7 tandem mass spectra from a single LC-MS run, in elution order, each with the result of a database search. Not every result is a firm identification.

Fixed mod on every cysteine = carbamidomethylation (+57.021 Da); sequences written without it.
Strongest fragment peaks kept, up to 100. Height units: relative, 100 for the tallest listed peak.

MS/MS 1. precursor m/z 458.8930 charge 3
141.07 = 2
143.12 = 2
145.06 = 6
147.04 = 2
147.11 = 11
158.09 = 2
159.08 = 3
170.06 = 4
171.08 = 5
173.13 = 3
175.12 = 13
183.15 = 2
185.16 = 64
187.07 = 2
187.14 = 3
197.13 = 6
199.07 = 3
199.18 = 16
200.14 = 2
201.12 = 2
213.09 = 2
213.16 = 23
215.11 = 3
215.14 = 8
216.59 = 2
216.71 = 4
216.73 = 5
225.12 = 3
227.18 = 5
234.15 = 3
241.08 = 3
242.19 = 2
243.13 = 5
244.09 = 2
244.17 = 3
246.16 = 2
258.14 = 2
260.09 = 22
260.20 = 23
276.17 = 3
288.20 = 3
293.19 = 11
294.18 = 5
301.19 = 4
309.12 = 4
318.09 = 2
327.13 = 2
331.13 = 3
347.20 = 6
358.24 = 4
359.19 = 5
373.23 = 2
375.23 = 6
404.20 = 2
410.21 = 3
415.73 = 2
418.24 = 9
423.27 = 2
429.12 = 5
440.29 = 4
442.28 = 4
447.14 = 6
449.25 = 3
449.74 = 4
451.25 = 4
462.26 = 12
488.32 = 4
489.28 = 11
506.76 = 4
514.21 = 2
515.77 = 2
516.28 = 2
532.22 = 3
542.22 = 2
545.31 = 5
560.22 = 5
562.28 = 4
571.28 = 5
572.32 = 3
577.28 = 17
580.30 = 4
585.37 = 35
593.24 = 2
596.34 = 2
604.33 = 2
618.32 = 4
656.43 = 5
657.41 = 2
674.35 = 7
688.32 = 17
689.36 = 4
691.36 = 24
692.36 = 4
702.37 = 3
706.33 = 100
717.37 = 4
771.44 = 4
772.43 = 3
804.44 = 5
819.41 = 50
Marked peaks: y1 147.11; b2-H2O 199.07; y2 234.15; b3-H2O 327.13; y6^2 359.19; y7^2 415.73; y8^2 451.25; y9-H2O^2 506.76; y9^2 515.77; y9^2 isotope 516.28; y10-NH3^2 571.28; y5 580.30; y6 717.37
Peptide call: ESQEALHQFASK
Chance of being right: 85%
Also possible: none close
Mass error: -0.3 ppm

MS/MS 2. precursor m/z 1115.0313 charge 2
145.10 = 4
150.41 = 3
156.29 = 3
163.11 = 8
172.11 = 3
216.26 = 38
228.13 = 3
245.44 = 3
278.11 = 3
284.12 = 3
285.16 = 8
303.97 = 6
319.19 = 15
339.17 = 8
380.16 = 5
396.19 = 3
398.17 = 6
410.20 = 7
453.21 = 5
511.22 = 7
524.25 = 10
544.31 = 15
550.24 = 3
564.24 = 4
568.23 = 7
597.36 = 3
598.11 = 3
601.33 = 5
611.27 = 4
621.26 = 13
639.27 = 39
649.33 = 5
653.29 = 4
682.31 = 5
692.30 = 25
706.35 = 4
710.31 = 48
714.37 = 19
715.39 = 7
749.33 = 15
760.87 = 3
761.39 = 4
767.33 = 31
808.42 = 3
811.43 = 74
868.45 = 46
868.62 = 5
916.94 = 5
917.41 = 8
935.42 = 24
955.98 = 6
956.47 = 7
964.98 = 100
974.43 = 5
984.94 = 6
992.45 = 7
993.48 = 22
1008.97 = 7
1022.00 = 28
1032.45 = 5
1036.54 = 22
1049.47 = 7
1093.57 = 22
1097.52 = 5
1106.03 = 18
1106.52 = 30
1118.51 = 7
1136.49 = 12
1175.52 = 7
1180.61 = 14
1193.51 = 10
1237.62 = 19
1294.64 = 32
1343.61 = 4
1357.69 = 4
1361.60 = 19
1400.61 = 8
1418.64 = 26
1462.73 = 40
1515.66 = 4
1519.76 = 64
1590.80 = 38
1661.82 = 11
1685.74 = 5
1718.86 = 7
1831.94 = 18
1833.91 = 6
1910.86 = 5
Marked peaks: -
Peptide call: unidentified

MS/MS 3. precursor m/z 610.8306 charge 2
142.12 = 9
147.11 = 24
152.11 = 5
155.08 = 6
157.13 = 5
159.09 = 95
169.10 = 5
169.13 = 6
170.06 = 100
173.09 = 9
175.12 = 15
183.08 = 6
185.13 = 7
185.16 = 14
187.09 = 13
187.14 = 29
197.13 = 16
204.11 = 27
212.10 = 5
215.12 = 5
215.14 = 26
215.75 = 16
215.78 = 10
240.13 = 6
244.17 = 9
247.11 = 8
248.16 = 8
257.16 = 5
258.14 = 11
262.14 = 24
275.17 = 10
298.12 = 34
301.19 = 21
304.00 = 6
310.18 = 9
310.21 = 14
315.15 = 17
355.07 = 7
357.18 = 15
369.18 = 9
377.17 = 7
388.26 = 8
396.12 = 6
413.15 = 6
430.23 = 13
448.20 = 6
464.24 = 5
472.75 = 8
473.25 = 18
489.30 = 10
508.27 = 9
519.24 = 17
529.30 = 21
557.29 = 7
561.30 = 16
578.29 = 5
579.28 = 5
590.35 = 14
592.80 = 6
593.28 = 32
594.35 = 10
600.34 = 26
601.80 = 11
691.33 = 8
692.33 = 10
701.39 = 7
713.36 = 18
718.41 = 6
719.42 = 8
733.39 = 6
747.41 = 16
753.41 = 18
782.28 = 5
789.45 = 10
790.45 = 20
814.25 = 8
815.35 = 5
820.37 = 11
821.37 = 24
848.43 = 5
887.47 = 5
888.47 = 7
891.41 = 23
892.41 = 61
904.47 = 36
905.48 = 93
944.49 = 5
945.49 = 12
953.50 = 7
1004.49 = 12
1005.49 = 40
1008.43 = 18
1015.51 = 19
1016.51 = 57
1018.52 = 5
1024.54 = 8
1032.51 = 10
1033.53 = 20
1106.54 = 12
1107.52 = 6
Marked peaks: y1 147.11; a2 169.13; b2 197.13; y2 244.17; y5 557.29; y11^2 561.30; y7 753.41; y9 953.50; y10 1024.54
Peptide call: VPAAEPVPESPK
Chance of being right: 75%
Also possible: none close

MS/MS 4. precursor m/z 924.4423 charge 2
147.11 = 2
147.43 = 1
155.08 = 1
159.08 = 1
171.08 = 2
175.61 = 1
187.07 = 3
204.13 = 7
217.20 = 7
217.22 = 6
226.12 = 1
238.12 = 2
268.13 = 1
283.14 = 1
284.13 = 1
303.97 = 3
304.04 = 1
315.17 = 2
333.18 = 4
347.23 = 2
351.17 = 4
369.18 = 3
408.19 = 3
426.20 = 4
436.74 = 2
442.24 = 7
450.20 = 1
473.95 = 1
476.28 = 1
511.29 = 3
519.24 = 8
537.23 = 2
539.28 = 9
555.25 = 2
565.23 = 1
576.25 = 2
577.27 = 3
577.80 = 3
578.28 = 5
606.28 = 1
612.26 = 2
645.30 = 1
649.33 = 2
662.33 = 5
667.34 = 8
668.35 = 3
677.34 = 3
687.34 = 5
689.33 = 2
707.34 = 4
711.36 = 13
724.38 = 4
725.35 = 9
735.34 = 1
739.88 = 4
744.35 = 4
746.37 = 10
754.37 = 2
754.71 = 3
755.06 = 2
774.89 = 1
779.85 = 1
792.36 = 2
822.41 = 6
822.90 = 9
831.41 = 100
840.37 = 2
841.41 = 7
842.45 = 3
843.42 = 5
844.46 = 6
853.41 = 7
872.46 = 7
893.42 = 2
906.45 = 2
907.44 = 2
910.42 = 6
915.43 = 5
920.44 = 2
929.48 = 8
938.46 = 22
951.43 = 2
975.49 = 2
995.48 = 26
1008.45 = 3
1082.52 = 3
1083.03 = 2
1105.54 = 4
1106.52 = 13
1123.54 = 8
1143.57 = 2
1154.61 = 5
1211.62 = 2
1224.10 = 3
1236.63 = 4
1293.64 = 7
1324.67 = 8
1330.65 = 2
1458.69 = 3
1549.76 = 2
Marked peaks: y1 147.11; internal GP 155.08; a2 159.08; internal P[Oxidation]G 171.08; b2 187.07; y2 204.13; internal GPA 226.12; internal P[Oxidation]GP 268.13; internal QGP 283.14; y3-H2O 315.17; y3 333.18; internal P[Oxidation]GPT 369.18; internal P[Oxidation]GPTG 426.20; y5 519.24; b6-H2O 537.23; internal P[Oxidation]GPTGI 539.28; b6 555.25; b7 612.26; y7 687.34; y15-NH3^2 689.33; b8-H2O 707.34; b8 725.35; y8 744.35; y16^2 746.37; y17^2 774.89; y18-H2O^2 822.41; y18-NH3^2 822.90; y18^2 831.41; y9 841.41; b9 853.41; b10 910.42; precursor-H2O^2 915.43; y10-H2O 920.44; y10 938.46; y11 995.48; y12-H2O 1105.54; y12-NH3 1106.52; y12 1123.54; y13 1236.63; y14 1293.64
Peptide call: GEP[Oxidation]GPTGIQGPPGPAGEEGK
Chance of being right: 70%
Also possible: none close

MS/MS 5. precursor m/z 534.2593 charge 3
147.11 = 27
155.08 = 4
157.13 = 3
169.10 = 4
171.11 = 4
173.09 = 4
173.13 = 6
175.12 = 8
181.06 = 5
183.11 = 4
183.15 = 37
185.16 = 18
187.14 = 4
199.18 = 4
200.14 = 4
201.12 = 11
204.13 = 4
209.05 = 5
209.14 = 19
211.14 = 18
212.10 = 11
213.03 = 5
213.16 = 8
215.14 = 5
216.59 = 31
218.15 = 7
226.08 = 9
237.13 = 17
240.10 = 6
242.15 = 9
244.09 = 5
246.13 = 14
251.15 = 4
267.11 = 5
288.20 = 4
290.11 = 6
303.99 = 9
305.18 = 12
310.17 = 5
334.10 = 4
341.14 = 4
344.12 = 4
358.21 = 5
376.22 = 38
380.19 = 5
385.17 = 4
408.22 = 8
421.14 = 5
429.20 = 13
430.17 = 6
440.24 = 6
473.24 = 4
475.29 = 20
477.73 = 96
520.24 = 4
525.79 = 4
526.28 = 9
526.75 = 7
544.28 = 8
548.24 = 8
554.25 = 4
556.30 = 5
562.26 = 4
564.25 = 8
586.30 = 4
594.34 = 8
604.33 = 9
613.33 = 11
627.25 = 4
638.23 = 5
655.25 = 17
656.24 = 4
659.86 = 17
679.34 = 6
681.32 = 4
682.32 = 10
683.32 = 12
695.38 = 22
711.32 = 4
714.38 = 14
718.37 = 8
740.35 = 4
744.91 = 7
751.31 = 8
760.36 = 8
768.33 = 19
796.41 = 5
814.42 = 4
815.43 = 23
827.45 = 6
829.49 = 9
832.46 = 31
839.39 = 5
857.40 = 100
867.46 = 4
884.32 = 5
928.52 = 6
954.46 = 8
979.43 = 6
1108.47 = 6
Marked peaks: y1 147.11; y2-H2O 200.14; y2-NH3 201.12; y2 218.15; b2-H2O 226.08; b2 244.09; y3 305.18; internal PNE 341.14; y4-H2O 358.21; y4 376.22; internal EHL 380.19; y8^2 408.22; internal YEH 430.17; y5 475.29; y6 604.33; b5-H2O 655.25; y12^2 679.34; y7 718.37; b6-H2O 768.33; y8 815.43; y9 928.52; b8-H2O 979.43; b9-H2O 1108.47
Peptide call: ENYEHLPNEVASAK
Chance of being right: 99%
Also possible: none close
Mass error: +2.0 ppm

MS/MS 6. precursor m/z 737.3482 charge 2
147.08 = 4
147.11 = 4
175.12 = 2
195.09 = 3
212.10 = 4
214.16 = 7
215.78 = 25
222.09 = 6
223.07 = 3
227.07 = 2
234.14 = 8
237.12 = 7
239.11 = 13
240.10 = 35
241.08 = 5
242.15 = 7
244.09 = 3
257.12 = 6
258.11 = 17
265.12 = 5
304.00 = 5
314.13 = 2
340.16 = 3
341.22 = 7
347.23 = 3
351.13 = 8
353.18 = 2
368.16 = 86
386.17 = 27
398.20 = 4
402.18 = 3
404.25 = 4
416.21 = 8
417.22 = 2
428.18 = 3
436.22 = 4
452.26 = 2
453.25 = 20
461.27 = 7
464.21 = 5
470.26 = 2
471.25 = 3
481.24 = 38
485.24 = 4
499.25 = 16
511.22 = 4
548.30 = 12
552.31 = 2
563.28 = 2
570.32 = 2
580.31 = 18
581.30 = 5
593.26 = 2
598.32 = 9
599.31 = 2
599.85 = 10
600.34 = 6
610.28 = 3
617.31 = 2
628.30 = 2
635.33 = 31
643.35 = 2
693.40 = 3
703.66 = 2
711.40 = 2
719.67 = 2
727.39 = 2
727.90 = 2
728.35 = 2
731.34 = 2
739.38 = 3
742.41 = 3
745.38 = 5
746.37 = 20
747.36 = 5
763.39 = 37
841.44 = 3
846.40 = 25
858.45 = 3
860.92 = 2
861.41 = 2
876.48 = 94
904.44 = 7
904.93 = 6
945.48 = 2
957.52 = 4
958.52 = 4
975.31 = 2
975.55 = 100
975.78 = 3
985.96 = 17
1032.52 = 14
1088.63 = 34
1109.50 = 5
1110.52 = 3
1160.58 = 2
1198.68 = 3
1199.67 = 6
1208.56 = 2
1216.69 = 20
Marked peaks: y1 147.11; b3 314.13; y4-H2O 398.20; y4 416.21; b4 428.18; b5-H2O 511.22; b6-H2O 610.28; b6 628.30; precursor-H2O^2 728.35; y7-H2O 731.34; y8 846.40; y9 945.48; y11 1160.58
Peptide call: PSENTVPFGEPGDK
Chance of being right: 35%
Also possible: none close

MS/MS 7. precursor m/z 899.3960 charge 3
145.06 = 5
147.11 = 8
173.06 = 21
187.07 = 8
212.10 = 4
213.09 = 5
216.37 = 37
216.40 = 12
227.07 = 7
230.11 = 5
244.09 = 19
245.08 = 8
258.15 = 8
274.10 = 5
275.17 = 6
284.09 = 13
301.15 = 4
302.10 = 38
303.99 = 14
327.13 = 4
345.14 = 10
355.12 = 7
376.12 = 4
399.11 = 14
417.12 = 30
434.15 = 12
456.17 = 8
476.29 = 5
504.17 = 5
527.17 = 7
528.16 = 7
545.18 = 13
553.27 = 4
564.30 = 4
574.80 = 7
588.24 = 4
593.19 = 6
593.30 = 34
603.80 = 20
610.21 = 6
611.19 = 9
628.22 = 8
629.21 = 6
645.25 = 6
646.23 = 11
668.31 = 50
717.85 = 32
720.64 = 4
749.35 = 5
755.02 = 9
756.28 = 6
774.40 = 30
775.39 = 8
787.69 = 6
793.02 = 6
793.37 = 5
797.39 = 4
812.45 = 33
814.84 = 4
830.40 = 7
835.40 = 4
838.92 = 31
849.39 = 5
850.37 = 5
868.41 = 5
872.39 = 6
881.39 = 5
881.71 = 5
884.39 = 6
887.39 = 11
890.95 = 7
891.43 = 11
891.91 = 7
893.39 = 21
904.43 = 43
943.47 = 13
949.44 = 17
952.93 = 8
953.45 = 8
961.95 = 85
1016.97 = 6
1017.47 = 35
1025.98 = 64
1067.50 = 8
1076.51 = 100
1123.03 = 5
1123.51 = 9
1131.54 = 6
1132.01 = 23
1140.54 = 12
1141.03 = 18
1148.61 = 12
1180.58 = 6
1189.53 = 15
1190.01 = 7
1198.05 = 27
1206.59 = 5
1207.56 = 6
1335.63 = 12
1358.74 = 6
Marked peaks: a2 145.06; y1 147.11; b2 173.06; internal GE 187.07; internal QT-H2O 212.10; internal ED-H2O 227.07; internal QT 230.11; internal DQ 244.09; internal ED 245.08; y2-NH3 258.15; a3 274.10; y2 275.17; b3-H2O 284.09; b3 302.10; internal DQT-H2O 327.13; internal DQT 345.14; internal DME 376.12; b4-H2O 399.11; b4 417.12; internal QDME 504.17; b5-H2O 527.17; b5-NH3 528.16; b5 545.18; y10^2 553.27; y5 593.30; y11^2 603.80; b6-H2O 628.22; b6-NH3 629.21; b6 646.23; y12^2 668.31; y13^2 717.85; b7-H2O 756.28; y14^2 774.40; y15-NH3^2 830.40; y15^2 838.92; precursor-H2O^3 893.39; y16^2 904.43; y9 949.44; y17-NH3^2 953.45; y17^2 961.95; y18-H2O^2 1016.97; y18-NH3^2 1017.47; y18^2 1025.98; y19-H2O^2 1067.50; y19^2 1076.51; y20-H2O^2 1131.54; y20-NH3^2 1132.01; y20^2 1140.54; y20^2 isotope 1141.03; y21-NH3^2 1189.53; y21^2 1198.05; y11 1206.59; y12 1335.63
Peptide call: N[Deamidated]GEDQTQDMELVETRPSGDGNFQK
Chance of being right: 99%
Also possible: none close
Mass error: -0.2 ppm

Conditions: Sample organism: Bos taurus. Experimental condition: material: testes parenchyma. Proteins were subjected to digestion with trypsin. How were the spectra acquired? On Q Exactive, using HCD.